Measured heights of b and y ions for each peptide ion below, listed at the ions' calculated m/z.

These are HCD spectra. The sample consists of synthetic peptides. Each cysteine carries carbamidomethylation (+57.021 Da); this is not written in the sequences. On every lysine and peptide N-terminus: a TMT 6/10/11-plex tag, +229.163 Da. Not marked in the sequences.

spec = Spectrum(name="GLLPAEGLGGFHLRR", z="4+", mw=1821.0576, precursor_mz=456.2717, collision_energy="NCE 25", ms2=[(175.119, 4, "y1"), (287.192, 2, "b1"), (319.191, 1, "y8+++"), (393.230, 3, "y6++"), (400.276, 37, "b2"), (421.741, 27, "y7++"), (437.242, 61, "y12+++"), (478.283, 10, "y8++"), (506.794, 68, "y9++"), (513.360, 100, "b3"), (571.315, 62, "y10++"), (606.833, 50, "y11++"), (655.360, 38, "y12++"), (681.450, 17, "b5"), (810.492, 1, "b6"), (867.514, 6, "b7")])

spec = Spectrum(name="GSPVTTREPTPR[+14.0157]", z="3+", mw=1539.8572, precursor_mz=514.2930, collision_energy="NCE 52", ms2=[(189.135, 28, "y1"), (286.187, 13, "y2"), (287.192, 15, "b1"), (374.224, 100, "b2"), (385.219, 1, "y6++"), (387.235, 2, "y3"), (464.774, 3, "b7++"), (471.276, 2, "b3"), (484.288, 20, "y4"), (486.267, 1, "y8++"), (529.296, 2, "b8++"), (570.345, 14, "b4"), (613.330, 4, "y5"), (671.393, 4, "b5"), (772.440, 1, "b6")])

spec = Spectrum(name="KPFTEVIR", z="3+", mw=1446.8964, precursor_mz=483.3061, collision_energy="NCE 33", ms2=[(175.119, 57, "y1"), (288.203, 2, "y2"), (294.218, 77, "b1++"), (342.744, 4, "b2++"), (387.271, 16, "y3"), (416.278, 7, "b3++"), (431.245, 8, "y7++"), (466.802, 11, "b4++"), (516.314, 6, "y4"), (531.323, 100, "b5++"), (580.858, 67, "b6++"), (587.428, 15, "b1"), (617.362, 14, "y5"), (637.400, 24, "b7++"), (764.430, 8, "y6"), (861.483, 64, "y7"), (1061.640, 3, "b5"), (1160.708, 3, "b6")])

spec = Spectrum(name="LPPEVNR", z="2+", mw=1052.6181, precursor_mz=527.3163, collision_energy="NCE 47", ms2=[(175.119, 60, "y1"), (289.162, 10, "y2"), (343.254, 100, "b1"), (388.230, 36, "y3"), (440.307, 12, "b2"), (517.273, 14, "y4"), (614.326, 38, "y5"), (666.402, 22, "b4"), (711.378, 81, "y6")])

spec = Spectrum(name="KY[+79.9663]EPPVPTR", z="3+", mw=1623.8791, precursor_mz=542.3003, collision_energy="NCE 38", ms2=[(175.119, 72, "y1"), (276.167, 2, "y2"), (285.174, 3, "y5++"), (294.218, 11, "b1++"), (333.700, 11, "y6++"), (373.219, 42, "y3"), (415.733, 14, "b2++"), (472.288, 4, "y4"), (480.254, 100, "b3++"), (528.780, 55, "b4++"), (569.341, 24, "y5"), (577.307, 9, "b5++"), (626.841, 49, "b6++"), (666.393, 77, "y6"), (725.891, 23, "b8++"), (795.436, 3, "y7"), (959.500, 10, "b3"), (1038.466, 4, "y8")])

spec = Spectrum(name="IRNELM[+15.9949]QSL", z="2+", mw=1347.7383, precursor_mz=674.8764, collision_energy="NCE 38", ms2=[(132.102, 38, "y1"), (219.134, 61, "y2"), (343.254, 20, "b1"), (347.193, 10, "y3"), (371.724, 100, "b4++"), (428.266, 58, "b5++"), (499.355, 10, "b2"), (501.784, 35, "b6++"), (565.813, 35, "b7++"), (609.329, 37, "b8++"), (613.398, 10, "b3"), (742.441, 38, "b4"), (855.525, 31, "b5"), (1002.560, 10, "b6"), (1130.619, 32, "b7")])

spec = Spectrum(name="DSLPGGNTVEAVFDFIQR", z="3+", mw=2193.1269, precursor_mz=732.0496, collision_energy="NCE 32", ms2=[(175.119, 18, "y1"), (303.178, 11, "y2"), (416.262, 7, "y3"), (545.313, 100, "b3"), (563.330, 37, "y4"), (678.357, 38, "y5"), (699.387, 4, "b5"), (756.409, 28, "b6"), (825.425, 97, "y6"), (870.452, 30, "b7"), (924.494, 47, "y7"), (925.476, 18, "y17++"), (971.500, 38, "b8"), (995.531, 64, "y8"), (1070.568, 8, "b9"), (1124.573, 99, "y9"), (1199.611, 8, "b10"), (1223.642, 17, "y10"), (1270.648, 8, "b11")])

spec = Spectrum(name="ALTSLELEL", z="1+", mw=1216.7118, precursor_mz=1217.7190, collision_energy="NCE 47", ms2=[(301.207, 100, "b1"), (414.291, 43, "b2"), (515.339, 29, "b3"), (602.371, 17, "b4"), (715.455, 2, "b5"), (844.498, 1, "b6")])

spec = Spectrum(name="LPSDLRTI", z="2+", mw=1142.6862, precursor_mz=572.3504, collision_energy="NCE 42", ms2=[(132.102, 5, "y1"), (233.150, 18, "y2"), (343.254, 91, "b1"), (389.251, 56, "y3"), (401.227, 1, "y7++"), (440.307, 2, "b2"), (456.279, 7, "b6++"), (502.335, 100, "y4"), (506.803, 2, "b7++"), (617.362, 2, "y5"), (642.366, 59, "b4"), (704.394, 2, "y6"), (755.450, 4, "b5"), (801.446, 23, "y7")])

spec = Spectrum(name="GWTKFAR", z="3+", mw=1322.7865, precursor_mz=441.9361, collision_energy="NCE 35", ms2=[(175.119, 100, "y1"), (246.156, 6, "y2"), (287.192, 12, "b1"), (375.745, 3, "y4++"), (393.224, 7, "y3"), (426.269, 9, "y5++"), (466.292, 92, "b4++"), (473.271, 11, "b2"), (519.308, 8, "y6++"), (539.826, 55, "b5++"), (574.319, 12, "b3"), (575.345, 49, "b6++")])

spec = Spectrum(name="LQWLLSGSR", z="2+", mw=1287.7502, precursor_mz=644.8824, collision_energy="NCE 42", ms2=[(175.119, 61, "y1"), (262.151, 7, "y2"), (319.172, 14, "y3"), (343.254, 75, "b1"), (406.204, 23, "y4"), (471.313, 100, "b2"), (519.289, 21, "y5"), (632.373, 19, "y6"), (657.392, 80, "b3"), (770.476, 56, "b4"), (818.452, 27, "y7"), (883.560, 18, "b5"), (946.510, 32, "y8"), (970.592, 8, "b6"), (1027.614, 2, "b7")])

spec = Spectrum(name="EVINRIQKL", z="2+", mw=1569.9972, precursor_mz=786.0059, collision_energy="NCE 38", ms2=[(359.213, 100, "b1"), (458.281, 68, "b2"), (489.360, 42, "y2"), (571.365, 34, "b3"), (606.903, 95, "y8++"), (617.418, 39, "y3"), (685.408, 39, "b4"), (720.459, 92, "b8++"), (730.502, 45, "y4"), (841.509, 24, "b5"), (1000.646, 18, "y6"), (1082.652, 24, "b7"), (1212.799, 39, "y8")])